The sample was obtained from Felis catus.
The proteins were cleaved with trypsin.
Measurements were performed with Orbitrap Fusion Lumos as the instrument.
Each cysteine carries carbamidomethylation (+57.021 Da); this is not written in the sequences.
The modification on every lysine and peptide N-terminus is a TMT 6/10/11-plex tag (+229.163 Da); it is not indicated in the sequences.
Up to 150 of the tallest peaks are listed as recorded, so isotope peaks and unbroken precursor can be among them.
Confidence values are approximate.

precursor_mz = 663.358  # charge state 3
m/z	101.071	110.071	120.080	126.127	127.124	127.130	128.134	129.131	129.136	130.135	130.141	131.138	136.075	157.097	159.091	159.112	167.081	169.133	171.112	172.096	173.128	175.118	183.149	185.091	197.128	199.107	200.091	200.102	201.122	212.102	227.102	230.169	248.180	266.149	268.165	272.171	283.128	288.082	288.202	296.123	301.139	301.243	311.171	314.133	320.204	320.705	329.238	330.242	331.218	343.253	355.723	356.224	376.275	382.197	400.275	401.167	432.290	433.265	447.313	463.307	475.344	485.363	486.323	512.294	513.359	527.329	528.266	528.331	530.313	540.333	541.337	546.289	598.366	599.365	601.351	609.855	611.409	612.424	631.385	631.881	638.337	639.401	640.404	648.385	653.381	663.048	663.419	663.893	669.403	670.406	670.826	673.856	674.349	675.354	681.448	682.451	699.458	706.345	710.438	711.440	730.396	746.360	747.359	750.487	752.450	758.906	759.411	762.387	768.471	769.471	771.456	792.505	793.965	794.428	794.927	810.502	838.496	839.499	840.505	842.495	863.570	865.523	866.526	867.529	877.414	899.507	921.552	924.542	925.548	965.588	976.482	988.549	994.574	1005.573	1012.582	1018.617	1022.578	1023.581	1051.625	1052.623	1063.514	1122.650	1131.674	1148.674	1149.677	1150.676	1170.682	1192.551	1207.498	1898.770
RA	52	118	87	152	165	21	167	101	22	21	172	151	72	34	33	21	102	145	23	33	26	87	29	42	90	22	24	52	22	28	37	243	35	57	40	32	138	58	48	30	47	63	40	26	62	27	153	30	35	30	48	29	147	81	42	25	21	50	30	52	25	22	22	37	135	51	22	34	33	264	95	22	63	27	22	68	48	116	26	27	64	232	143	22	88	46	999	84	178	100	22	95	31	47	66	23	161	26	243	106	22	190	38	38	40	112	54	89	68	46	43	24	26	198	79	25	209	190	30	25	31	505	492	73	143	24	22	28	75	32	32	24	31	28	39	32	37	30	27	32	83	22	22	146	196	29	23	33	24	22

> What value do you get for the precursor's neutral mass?
Result 1987.052 Da; calc: (m/z − 1.00728) × 3.

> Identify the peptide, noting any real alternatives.
LGLVSPESVDSYSHLR 99%

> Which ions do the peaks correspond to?
175.118: y1, 288.202: y2, 512.294: y4, 675.354: y5, 762.387: y6, 877.414: y7, 976.482: y8, 1063.514: y9, 1192.551: y10, 343.253: b1, 400.275: b2, 513.359: b3, 612.424: b4, 699.458: b5, 925.548: b7, 1012.582: b8, 681.448: b5-H2O, 994.574: b8-H2O, 485.363: a3, 110.071: H immonium, 136.075: Y immonium, 230.169: intact tag, 126.127: reporter, 127.124: reporter, 127.130: reporter, 128.134: reporter, 129.131: reporter, 129.136: reporter, 130.135: reporter, 130.141: reporter, 131.138: reporter, 682.451: b5-H2O M+1